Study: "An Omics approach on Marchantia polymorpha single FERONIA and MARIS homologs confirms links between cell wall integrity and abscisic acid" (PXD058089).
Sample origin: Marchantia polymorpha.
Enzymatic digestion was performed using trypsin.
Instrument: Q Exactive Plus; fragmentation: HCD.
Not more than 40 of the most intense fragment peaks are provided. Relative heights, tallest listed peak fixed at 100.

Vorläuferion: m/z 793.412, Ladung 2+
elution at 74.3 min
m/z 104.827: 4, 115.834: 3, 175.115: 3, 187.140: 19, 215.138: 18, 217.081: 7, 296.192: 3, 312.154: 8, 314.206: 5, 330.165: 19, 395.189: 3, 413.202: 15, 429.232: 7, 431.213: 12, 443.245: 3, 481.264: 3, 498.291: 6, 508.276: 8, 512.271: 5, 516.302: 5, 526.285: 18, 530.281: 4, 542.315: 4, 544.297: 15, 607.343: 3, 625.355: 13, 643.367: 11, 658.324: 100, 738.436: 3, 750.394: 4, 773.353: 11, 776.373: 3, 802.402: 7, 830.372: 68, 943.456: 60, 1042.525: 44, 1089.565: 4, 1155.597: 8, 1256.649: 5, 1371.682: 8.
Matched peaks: 215.14 = b2 | 217.08 = int DT | 312.15 = b3-H2O | 314.21 = int TLV | 330.17 = b3 | 413.20 = b4-H2O | 429.23 = int DTLV | 431.21 = b4 | 443.25 = int LDTL | 516.30 = a5 | 526.29 = b5-H2O | 544.30 = b5 | 625.36 = b6-H2O | 643.37 = b6 | 658.32 = y7 | 738.44 = b7-H2O | 773.35 = y8 | 830.37 = y9 | 943.46 = y10 | 1042.53 = y11 | 1256.65 = y13 | 1371.68 = y14
Top hit: TLDTLVLGDPNGSAGR
P(correct): 0.99
Alternatives: -
Calculated mass: 1584.8107 Da; Share of listed intensity explained: 83%; Bond coverage: 8 of 15; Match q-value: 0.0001